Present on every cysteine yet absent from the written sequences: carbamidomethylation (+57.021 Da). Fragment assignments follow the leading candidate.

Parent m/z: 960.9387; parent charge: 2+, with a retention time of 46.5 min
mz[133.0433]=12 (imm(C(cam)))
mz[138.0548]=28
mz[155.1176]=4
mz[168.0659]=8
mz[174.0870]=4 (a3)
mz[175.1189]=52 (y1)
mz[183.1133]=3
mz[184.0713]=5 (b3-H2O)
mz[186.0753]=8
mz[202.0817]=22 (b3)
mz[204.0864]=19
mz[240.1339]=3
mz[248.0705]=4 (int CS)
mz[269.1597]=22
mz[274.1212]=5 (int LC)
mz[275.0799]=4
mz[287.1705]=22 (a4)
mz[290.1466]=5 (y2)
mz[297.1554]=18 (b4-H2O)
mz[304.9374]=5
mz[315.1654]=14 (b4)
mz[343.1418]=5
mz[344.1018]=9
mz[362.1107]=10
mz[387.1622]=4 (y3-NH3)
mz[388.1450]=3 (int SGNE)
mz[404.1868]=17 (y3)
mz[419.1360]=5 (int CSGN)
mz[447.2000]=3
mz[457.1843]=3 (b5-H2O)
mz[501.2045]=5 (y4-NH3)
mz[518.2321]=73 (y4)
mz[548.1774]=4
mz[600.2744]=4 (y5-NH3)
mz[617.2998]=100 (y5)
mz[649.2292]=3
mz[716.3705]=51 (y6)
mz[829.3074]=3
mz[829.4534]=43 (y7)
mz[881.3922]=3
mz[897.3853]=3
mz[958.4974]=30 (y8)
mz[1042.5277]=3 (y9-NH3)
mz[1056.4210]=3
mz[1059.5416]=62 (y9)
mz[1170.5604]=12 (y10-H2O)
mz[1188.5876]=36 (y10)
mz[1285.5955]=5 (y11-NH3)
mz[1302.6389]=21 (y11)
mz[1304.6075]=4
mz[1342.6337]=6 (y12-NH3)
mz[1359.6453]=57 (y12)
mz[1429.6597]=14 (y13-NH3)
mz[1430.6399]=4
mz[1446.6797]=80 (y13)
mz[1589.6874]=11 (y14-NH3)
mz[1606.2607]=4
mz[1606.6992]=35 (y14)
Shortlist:
#1 GGSLCSGNETELVVNNDR: 99%
Formula: C75H125N25O32S; Explained intensity: 84%; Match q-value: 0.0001; From protein: Uncharacterized protein (DPMN_089093, A0A9D4KVR5); Residues: 68-85; Species: Dreissena polymorpha; Precursor neutral mass: 1919.863 Da; Order not shown by the fragments: G1-S3

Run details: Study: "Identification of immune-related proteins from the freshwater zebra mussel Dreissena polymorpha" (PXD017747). The specimen is from Dreissena polymorpha. The protein sample was treated with trypsin for digestion. MS used: Q Exactive HF.